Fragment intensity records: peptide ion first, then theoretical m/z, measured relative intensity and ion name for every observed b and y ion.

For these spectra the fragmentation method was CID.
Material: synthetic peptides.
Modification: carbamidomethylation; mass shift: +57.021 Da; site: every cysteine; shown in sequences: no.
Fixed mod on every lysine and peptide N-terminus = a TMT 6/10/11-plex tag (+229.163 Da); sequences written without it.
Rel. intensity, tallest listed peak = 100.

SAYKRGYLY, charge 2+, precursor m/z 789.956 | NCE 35
1284.746, 1 b(7)
1262.709, 9 y(8)
1191.672, 8 y(7)
1028.609, 7 y(6)
908.561, 6 b(4)
699.419, 100 b(8)^2
671.351, 6 y(5)
642.877, 45 b(7)^2
631.858, 9 y(8)^2
596.340, 3 y(7)^2
561.345, 10 b(6)^2
551.303, 5 b(3)
532.834, 25 b(5)^2
515.250, 1 y(4)
454.784, 4 b(4)^2
388.239, 5 b(2)
317.202, 4 b(1)

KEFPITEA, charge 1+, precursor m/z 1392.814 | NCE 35
1303.766, 78 b(7)
1174.724, 22 b(6)
1073.676, 57 b(5)
960.592, 11 b(4)
863.539, 100 b(3)
716.471, 61 b(2)
587.428, 33 b(1)

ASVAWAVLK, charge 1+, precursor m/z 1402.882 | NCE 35
1102.682, 19 y(8)
1027.614, 67 b(8)
1015.650, 6 y(7)
916.582, 21 y(6)
914.530, 100 b(7)
845.545, 24 y(5)
815.461, 81 b(6)
744.424, 38 b(5)
659.465, 13 y(4)
588.428, 16 y(3)
558.345, 30 b(4)
489.360, 13 y(2)
487.308, 11 b(3)

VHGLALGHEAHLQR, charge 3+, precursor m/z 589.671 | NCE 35
1131.602, 4 y(10)
1060.565, 7 y(9)
1014.605, 2 b(8)
947.481, 37 y(8)
890.459, 25 y(7)
877.546, 56 b(7)
820.524, 35 b(6)
796.947, 46 b(13)^2
753.400, 67 y(6)
732.917, 51 b(12)^2
719.887, 30 y(13)^2
707.440, 37 b(5)
676.375, 39 b(11)^2
651.357, 12 y(12)^2
636.403, 19 b(4)
624.358, 91 y(5)
622.847, 5 y(11)^2
607.846, 47 b(10)^2
572.327, 100 b(9)^2
566.305, 23 y(10)^2
553.320, 53 y(4)
530.786, 32 y(9)^2
523.319, 30 b(3)
507.806, 46 b(8)^2
474.244, 37 y(8)^2
466.298, 11 b(2)
445.733, 35 y(7)^2
439.276, 11 b(7)^2
416.262, 19 y(3)
410.766, 7 b(6)^2
377.204, 7 y(6)^2
354.224, 54 b(5)^2
329.239, 11 b(1)
318.705, 32 b(4)^2
303.178, 9 y(2)
277.164, 2 y(4)^2
262.163, 16 b(3)^2
233.652, 7 b(2)^2
175.119, 7 y(1)